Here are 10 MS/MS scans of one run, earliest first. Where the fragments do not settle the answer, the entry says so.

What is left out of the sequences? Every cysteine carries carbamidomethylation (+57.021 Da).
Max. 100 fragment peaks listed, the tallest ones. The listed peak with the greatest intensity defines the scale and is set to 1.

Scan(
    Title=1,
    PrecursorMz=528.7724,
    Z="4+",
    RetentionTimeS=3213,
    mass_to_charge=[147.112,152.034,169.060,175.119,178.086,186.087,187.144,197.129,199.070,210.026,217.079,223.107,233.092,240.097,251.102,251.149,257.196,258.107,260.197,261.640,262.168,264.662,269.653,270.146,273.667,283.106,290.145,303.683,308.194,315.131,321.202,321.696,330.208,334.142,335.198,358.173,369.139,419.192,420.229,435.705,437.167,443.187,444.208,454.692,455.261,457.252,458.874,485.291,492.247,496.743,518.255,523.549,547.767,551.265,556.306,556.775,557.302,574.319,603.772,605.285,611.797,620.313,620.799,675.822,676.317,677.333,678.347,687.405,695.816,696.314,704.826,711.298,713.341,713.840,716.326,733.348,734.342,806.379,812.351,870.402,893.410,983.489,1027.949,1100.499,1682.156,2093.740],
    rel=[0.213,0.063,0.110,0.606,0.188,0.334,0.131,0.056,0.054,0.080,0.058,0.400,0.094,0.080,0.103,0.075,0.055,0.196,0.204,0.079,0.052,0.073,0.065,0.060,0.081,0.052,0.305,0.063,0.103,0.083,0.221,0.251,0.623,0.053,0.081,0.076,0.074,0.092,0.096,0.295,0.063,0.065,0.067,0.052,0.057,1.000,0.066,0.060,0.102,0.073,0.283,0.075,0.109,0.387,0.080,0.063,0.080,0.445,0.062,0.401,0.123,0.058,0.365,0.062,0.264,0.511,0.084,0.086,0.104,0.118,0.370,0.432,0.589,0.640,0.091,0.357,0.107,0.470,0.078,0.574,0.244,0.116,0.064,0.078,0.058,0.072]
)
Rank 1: KKDTTIGQEQLHQSVEDR (99%)
Molecular formula: C87H146N28O33
Fragment ions:
175.119,y1
257.196,b2
290.145,y2
315.131,internal GQE
335.198,b6-H2O(2+)
358.173,y6-H2O(2+)
419.192,y3
435.705,y7(2+)
443.187,internal GQEQ
444.208,internal QSVE
455.261,b4-H2O
492.247,y8(2+)
518.255,y4
547.767,y9-NH3(2+)
556.306,b5-H2O
556.775,b10-NH3(2+)
574.319,b5
605.285,y5
611.797,y10-H2O(2+)
620.799,y10(2+)
675.822,y11-H2O(2+)
676.317,y11-NH3(2+)
687.405,b6
704.826,y12-NH3(2+)
713.341,y12(2+)
713.840,y12(2+) isotope
716.326,y6-NH3
733.348,y6
870.402,y7
983.489,y8
Probable co-eluting peptide: YSEGYPGQR, 2+, precursor 528.74. Ions: b2 251.102, b4 437.167, y4 457.252, y5 620.313, y6 677.333, y7 806.379, y8 893.410

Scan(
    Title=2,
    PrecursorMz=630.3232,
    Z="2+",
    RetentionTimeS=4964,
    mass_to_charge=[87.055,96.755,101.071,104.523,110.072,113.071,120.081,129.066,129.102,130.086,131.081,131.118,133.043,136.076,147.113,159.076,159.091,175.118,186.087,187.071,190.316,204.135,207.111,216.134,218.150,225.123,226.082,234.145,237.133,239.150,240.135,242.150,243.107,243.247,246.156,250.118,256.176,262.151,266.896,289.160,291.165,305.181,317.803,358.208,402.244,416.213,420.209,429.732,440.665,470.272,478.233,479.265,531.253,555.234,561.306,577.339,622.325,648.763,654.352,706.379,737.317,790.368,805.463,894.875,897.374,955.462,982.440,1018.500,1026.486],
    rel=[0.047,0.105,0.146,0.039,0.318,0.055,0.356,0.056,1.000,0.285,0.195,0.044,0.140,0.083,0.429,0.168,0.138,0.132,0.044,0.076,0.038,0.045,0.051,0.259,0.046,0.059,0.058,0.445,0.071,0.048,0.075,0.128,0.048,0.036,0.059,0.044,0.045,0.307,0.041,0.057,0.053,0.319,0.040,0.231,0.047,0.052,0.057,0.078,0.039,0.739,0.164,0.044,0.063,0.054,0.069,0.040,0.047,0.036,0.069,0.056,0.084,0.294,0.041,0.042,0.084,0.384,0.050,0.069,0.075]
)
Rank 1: VRVDPSWDASK (99%)
Molecular formula: C55H86N16O18
Fragment ions:
129.102,y1-H2O
130.086,y1-NH3
131.081,internal AS-CO
147.113,y1
159.076,internal AS
159.091,immonium W
187.071,internal DA
216.134,y2-H2O
234.145,y2
239.150,b2-NH3
256.176,b2
305.181,y3
420.209,y4
470.272,b4
478.233,b8(2+)
654.352,b6
790.368,y7
955.462,b8
1026.486,b9

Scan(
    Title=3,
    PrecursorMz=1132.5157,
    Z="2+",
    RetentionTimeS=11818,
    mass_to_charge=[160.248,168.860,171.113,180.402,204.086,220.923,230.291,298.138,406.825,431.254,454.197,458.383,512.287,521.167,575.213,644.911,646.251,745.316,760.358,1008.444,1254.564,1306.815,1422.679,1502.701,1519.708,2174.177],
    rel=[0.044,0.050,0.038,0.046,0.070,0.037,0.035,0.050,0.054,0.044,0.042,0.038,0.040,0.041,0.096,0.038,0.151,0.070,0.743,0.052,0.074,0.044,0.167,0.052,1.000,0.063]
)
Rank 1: AVADDCLPPAFVNSNASSESGR (60%)
Fragment ions:
171.113,b2
454.197,b5-H2O
512.287,internal PPAFV
745.316,b7
760.358,y15(2+)
1254.564,y12
1519.708,y15

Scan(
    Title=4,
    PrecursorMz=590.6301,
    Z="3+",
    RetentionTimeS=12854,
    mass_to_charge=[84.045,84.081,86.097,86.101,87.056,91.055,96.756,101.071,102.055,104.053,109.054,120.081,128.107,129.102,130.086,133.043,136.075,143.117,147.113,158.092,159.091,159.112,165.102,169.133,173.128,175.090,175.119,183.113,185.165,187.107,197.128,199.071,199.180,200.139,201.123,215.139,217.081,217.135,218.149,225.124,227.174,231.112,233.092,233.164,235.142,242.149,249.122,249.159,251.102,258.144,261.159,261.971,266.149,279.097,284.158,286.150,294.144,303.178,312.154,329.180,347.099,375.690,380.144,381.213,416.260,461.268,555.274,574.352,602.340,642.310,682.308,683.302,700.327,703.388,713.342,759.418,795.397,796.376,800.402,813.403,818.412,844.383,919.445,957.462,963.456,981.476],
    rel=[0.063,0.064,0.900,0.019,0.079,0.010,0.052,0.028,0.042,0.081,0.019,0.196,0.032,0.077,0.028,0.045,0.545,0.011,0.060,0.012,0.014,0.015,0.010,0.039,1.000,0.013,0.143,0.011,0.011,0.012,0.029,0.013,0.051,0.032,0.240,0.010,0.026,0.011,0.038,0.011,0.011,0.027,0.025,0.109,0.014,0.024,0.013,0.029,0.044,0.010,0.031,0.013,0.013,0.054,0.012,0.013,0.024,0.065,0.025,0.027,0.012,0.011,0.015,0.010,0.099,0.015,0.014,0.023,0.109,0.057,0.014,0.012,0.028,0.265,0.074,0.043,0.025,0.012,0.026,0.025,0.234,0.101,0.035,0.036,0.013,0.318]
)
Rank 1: ESLQQNILMASSSYAK (99%)
Molecular formula: C75H124N20O27S
Fragment ions:
84.045,immonium E-H2O
84.081,immonium K-NH3
86.097,immonium L/I
87.056,immonium N
101.071,immonium Q
102.055,a1
104.053,immonium M
129.102,y1-H2O
130.086,y1-NH3
136.075,immonium Y
147.113,y1
199.071,b2-H2O
200.139,y2-H2O
201.123,y2-NH3
217.081,b2
218.149,y2
312.154,b3-H2O
329.180,internal SLQ
381.213,y3
555.274,y5
642.310,y6
682.308,b6-H2O
683.302,b6-NH3
700.327,b6
713.342,y7
795.397,b7-H2O
796.376,b7-NH3
813.403,b7
844.383,y8
957.462,y9
Probable co-eluting peptide: SLYDTWLQR, 2+, precursor 591.30. Ions: y1 175.119, y2 303.178, y3 416.260, y4 602.340, y5 703.388, y6 818.412, y7 981.476

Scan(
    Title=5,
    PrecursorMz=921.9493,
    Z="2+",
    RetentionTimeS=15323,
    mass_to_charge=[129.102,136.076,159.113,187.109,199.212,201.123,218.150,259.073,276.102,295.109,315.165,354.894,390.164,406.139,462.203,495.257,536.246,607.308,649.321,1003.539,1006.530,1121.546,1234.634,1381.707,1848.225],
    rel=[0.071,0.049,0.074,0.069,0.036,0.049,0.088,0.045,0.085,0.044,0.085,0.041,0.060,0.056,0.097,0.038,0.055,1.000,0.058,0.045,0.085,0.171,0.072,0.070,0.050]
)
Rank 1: SVQM[Oxidation]FLDATNIPYEAK (99%)
Molecular formula: C82H127N19O27S
Fragment ions:
129.102,y1-H2O
136.076,immonium Y
159.113,a2
187.109,b2
201.123,y2-NH3
218.150,y2
276.102,internal QM[Oxidation]
315.165,b3
390.164,internal PYE
462.203,b4
495.257,y9-NH3(2+)
607.308,y5
1006.530,y9
1121.546,y10
1234.634,y11
1381.707,y12

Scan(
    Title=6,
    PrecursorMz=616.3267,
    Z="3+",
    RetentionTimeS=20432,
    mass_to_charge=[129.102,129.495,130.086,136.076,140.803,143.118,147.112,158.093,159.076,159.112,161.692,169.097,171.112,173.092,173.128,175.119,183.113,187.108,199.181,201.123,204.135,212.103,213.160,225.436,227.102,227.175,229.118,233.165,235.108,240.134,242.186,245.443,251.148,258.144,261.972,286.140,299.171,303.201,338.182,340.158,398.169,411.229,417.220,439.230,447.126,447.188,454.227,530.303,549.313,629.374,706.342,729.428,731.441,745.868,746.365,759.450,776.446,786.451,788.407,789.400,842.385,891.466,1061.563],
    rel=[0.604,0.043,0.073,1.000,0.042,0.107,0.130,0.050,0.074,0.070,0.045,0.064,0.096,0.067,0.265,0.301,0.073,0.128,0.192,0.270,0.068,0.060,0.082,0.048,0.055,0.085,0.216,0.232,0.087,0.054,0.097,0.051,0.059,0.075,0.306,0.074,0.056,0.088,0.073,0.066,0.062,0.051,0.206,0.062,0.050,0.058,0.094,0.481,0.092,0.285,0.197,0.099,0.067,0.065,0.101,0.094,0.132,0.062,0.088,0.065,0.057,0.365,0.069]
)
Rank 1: VESAGAAVTGIDFVLQNR (90%)
Molecular formula: C80H131N23O27
Fragment ions:
158.093,y1-NH3
175.119,y1
201.123,a2
229.118,b2
240.134,internal VTG-H2O
258.144,internal VTG
286.140,internal GID
299.171,internal GAAV
417.220,y3
530.303,y4
629.374,y5
776.446,y6
891.466,y7
1061.563,y9

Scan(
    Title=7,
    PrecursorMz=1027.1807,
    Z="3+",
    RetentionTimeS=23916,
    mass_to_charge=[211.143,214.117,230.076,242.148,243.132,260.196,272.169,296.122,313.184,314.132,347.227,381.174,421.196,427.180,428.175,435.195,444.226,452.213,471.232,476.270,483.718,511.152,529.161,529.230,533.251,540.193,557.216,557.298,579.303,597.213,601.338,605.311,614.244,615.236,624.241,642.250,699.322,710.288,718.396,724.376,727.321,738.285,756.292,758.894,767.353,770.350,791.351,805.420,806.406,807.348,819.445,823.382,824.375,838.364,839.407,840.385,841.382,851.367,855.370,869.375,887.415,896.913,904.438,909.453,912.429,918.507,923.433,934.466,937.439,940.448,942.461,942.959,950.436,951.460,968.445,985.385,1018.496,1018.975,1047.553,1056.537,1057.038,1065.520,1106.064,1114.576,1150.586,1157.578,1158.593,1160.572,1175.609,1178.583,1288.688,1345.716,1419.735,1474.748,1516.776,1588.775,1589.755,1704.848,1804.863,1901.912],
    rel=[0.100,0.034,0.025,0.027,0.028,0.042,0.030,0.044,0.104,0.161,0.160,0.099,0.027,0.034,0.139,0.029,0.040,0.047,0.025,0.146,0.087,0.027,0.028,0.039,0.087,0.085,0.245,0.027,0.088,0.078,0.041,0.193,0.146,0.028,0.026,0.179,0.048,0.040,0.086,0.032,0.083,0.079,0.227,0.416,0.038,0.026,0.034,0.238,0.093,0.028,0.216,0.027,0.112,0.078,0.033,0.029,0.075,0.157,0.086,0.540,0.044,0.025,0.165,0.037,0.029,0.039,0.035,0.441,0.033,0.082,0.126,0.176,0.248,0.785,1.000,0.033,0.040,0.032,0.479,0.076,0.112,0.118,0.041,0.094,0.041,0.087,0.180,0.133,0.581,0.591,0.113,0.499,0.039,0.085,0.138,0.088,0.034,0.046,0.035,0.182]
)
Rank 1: EDM[Oxidation]HLNIVPIPTDNEGIQIDTLEESLK (99%)
Molecular formula: C132H215N33O49S
Fragment ions:
211.143,internal PI
230.076,internal DN
242.148,internal IQ
243.132,internal LE
260.196,y2
296.122,internal PTD-H2O
314.132,internal PTD
347.227,y3
428.175,internal PTDN
435.195,b7(2+)
476.270,y4
511.152,b4-H2O
529.161,b4
533.251,b9(2+)
557.216,internal PTDNE
579.303,y10-H2O(2+)
605.311,y5
624.241,b5-H2O
642.250,b5
718.396,y6
738.285,b6-H2O
756.292,b6
819.445,y7
841.382,a7
851.367,b7-H2O
869.375,b7
887.415,b16-H2O(2+)
934.466,y8
940.448,a8
942.461,y17-H2O(2+)
942.959,y17-NH3(2+)
950.436,b8-H2O
951.460,y17(2+)
968.445,b8
1047.553,y9
1056.537,y19(2+)
1057.038,y19(2+) isotope
1106.064,y20(2+)
1114.576,b10-CH4SO
1150.586,a10
1157.578,y10-H2O
1158.593,y10-NH3
1160.572,b10-H2O
1175.609,y10
1178.583,b10
1288.688,y11
1345.716,y12
1474.748,y13
1588.775,y14
1804.863,y16
1901.912,y17

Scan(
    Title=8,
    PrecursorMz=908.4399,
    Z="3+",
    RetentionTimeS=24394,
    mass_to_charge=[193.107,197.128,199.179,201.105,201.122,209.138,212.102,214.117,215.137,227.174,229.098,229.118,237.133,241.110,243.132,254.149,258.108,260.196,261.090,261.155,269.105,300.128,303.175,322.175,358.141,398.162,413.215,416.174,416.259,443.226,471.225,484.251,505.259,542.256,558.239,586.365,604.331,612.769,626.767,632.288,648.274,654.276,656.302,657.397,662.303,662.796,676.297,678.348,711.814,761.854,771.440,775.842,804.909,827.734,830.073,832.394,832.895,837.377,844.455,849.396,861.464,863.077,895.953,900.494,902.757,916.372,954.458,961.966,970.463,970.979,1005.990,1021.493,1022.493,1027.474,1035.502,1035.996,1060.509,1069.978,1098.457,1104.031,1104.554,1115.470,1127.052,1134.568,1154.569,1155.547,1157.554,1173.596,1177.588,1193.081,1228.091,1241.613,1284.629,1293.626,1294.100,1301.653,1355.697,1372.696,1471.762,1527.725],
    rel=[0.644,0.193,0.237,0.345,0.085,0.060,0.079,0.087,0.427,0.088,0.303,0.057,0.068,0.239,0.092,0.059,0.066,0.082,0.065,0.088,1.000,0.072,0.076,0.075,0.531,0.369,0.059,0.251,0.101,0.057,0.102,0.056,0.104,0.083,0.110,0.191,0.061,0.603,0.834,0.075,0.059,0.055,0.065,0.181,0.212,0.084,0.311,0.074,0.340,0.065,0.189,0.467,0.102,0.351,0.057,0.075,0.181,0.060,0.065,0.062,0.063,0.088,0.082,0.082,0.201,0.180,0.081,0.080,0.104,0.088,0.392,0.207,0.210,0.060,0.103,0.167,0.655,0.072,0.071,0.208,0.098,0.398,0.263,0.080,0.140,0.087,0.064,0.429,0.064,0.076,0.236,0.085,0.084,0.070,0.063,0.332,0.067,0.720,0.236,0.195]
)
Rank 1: HMFTHFDQAHVAQLCENAGLLQR (99%)
Molecular formula: C118H179N37O34S2
Fragment ions:
199.179,internal LL-CO
209.138,internal HV-CO
227.174,internal LL
237.133,internal HV
241.110,a2
269.105,b2
303.175,y2
398.162,b3-H2O
416.174,b3
416.259,y3
558.239,b9(2+)
586.365,y5
626.767,b10(2+)
654.276,b5
657.397,y6
676.297,b11(2+)
678.348,y12-NH3(2+)
711.814,b12(2+)
771.440,y7
775.842,b13(2+)
804.909,y14(2+)
832.394,b14(2+)
895.953,y16-NH3(2+)
900.494,y8
902.757,parent-NH3(3+)
916.372,b7
961.966,y17(2+)
1035.502,y18(2+)
1035.996,y18(2+) isotope
1060.509,y9
1098.457,b9-NH3
1104.031,y19(2+)
1115.470,b9
1154.569,y20(2+)
1173.596,y10
1228.091,y21(2+)
1284.629,y11-NH3
1293.626,y22(2+)
1301.653,y11
1372.696,y12
1471.762,y13

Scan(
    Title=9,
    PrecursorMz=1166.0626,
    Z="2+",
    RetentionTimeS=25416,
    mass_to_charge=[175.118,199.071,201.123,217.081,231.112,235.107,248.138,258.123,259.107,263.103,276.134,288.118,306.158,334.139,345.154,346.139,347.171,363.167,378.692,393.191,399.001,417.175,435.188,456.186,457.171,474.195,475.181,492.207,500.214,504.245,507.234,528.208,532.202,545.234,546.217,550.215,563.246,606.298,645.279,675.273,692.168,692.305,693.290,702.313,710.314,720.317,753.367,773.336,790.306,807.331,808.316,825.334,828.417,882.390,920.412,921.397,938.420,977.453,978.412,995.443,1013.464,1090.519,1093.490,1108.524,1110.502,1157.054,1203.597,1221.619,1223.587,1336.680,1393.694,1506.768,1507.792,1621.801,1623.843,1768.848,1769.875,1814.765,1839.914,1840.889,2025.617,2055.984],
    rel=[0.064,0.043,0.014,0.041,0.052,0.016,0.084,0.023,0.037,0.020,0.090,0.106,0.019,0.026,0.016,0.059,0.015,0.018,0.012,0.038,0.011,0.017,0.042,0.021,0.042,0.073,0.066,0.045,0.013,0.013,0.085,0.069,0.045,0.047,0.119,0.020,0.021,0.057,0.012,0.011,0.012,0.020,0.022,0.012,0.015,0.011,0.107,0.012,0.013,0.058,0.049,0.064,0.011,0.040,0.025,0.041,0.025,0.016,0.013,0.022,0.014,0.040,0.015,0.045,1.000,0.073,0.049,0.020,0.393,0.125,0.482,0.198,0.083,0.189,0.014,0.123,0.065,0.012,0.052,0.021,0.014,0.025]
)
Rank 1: QFSEAFDLGLLPMEFVNSMR (99%)
Molecular formula: C105H159N25O31S2
Fragment ions:
175.118,y1
199.071,internal SE-H2O
217.081,internal SE
235.107,internal FS
248.138,a2
258.123,b2-H2O
259.107,b2-NH3
263.103,internal FD
276.134,b2
288.118,internal SEA
306.158,y2
334.139,internal AFD
345.154,b3-H2O
346.139,b3-NH3
363.167,b3
393.191,y3
435.188,internal FSEA
474.195,b4-H2O
475.181,b4-NH3
492.207,b4
507.234,y4
545.234,b5-H2O
546.217,b5-NH3
563.246,b5
606.298,y5
692.305,b6-H2O
693.290,b6-NH3
710.314,b6
753.367,y6
807.331,b7-H2O
808.316,b7-NH3
825.334,b7
920.412,b8-H2O
921.397,b8-NH3
938.420,b8
978.412,b9-NH3
995.443,b9
1013.464,y8
1090.519,b10-H2O
1093.490,y9-NH3
1108.524,b10
1110.502,y9
1157.054,parent-H2O(2+)
1203.597,b11-H2O
1221.619,b11
1223.587,y10
1336.680,y11
1393.694,y12
1506.768,y13
1621.801,y14
1768.848,y15
1839.914,y16
2055.984,y18

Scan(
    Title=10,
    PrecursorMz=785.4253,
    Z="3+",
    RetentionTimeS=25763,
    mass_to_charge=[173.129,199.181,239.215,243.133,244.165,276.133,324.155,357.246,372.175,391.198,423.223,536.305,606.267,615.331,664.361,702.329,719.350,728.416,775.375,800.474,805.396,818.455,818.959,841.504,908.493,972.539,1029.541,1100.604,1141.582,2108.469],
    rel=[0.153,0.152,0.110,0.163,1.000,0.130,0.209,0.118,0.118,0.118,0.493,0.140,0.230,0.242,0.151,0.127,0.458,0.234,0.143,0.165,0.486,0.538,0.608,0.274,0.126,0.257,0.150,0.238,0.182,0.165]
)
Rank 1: MFQQALPPEVIQMIIEELPK (99%)
Molecular formula: C108H176N24O30S2
Fragment ions:
243.133,internal IE
244.165,y2
276.133,internal FQ
324.155,internal PPE
357.246,y3
372.175,internal IEE
423.223,internal PPEV
536.305,internal PPEVI
606.267,b5
615.331,y5
664.361,internal PPEVIQ
702.329,b6-NH3
719.350,b6
728.416,y6
818.455,y14(2+)
818.959,y14(2+) isotope
841.504,y7
972.539,y8
1100.604,y9
1141.582,b10

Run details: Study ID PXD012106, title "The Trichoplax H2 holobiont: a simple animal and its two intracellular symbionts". Sampled organism(s): Trichoplax sp. H2. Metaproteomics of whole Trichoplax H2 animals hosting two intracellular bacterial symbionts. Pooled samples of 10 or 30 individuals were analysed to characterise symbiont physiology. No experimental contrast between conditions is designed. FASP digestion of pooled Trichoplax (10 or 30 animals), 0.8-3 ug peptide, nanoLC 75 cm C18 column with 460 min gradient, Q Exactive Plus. Sample conditions: material: whole animals. The protease used was trypsin. The technique used to fragment the peptides was HCD.